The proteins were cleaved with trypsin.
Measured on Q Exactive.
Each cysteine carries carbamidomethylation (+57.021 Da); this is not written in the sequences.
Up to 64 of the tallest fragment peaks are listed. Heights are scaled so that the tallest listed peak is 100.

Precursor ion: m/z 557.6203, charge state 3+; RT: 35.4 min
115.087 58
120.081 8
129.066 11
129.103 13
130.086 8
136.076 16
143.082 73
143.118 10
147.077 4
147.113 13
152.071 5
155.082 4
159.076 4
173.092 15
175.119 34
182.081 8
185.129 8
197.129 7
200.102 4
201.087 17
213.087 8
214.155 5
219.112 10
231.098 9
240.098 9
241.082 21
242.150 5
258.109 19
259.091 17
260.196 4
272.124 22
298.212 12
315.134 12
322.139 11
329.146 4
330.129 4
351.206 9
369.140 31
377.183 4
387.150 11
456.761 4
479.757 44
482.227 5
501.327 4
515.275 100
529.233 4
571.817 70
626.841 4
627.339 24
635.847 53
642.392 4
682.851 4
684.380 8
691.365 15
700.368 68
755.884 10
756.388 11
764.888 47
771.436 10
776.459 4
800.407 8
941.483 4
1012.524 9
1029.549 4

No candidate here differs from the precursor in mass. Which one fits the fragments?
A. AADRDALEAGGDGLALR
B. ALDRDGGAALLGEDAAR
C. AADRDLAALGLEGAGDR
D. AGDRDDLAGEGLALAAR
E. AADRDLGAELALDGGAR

Answer: C
The number of matched b and y ions is 9 for A, 3 for B, 12 for C, 4 for D and 10 for E.

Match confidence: 95%
Peak labels:
- 175.119: y1 +R
- 479.757: y10++
- 1029.549: y11 +A
- 515.275: y11++
- 571.817: y12++ +L
- 764.888: y15++ +DRD
- 800.407: y16++ +A
- 143.082: b2 +AA
- 258.109: b3 +D
- 529.233: b5 +RD
- 627.339: b13++
- 691.365: b15++ +AG
- 941.483: y10-NH3
- 1012.524: y11-NH3
- 755.884: y15-H2O++
- 756.388: y15-NH3++
- 240.098: b3-H2O
- 682.851: b15-NH3++
- 115.087: a2
- 129.066: internal GA
- 185.129: internal LA
- 242.150: internal ALG
- 315.134: internal EGAG